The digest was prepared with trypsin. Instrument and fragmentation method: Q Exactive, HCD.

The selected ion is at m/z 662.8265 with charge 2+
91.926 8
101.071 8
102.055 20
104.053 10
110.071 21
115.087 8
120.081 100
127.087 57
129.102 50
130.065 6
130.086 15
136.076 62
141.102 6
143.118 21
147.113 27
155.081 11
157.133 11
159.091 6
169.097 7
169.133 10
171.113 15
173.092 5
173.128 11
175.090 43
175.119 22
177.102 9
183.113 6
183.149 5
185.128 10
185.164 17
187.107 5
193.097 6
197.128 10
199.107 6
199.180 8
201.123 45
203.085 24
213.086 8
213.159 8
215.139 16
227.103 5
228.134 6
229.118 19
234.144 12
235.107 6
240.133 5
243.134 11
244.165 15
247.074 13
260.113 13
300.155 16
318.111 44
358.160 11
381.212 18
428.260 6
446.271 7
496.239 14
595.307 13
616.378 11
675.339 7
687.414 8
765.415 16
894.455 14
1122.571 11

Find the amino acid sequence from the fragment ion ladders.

From precursor m/z 662.8265 and charge 2+, the neutral mass comes to 1323.638 Da.

Start at 19.018 (water plus a proton) and follow the y series from the C-terminus:
y1 147.113: +128.095 = K
y2 234.144: +87.031 = S
y3 381.212: +147.068 = F
y4 496.239: +115.027 = maybe D
y5 595.307: +99.068 = V
y7 765.415: +170.108 = maybe A + V, or G + L/I; order not shown
y8 894.455: +129.040 = E
y10 1122.571: +228.116 = maybe D + L/I, or E + V; order not shown
The gap from the last y ion to the whole peptide (MH+) is 202.07, which corresponds to maybe A + M, or D + S; order not shown

We read the b series from the N-terminus, starting from a proton (1.007):
b2 203.085: +202.078 = maybe A + M, or D + S, or T + T; order not shown
b3 318.111: +115.026 = D

b 318.111 plus y 894.455 differs from the neutral mass plus two protons by 113.09 = L/I

Sequence with mass gaps: {202.078}DLE{170.108}V{115.027}FSK. L is written for L/I.

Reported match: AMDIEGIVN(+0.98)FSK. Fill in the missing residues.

202.078 Da is AM, whose residues add up to 202.078.
170.108 Da is GI, whose residues add up to 170.106.
115.027 Da is N(+0.98), whose residues add up to 115.027.
Its calculated mass is 1323.638 Da, and the precursor gives 1323.638.

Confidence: high, 99%
Peak assignments:
147.113 → y1 +K
234.144 → y2 +S
381.212 → y3 +F
496.239 → y4 +N(+0.98)
595.307 → y5 +V
765.415 → y7 +GI
894.455 → y8 +E
1122.571 → y10 +DI
203.085 → b2 +AM
318.111 → b3 +D
129.102 → y1-H2O
130.086 → y1-NH3
175.090 → a2
300.155 → int IEG
358.160 → int DIE
102.055 → E immonium
104.053 → M immonium
120.081 → F immonium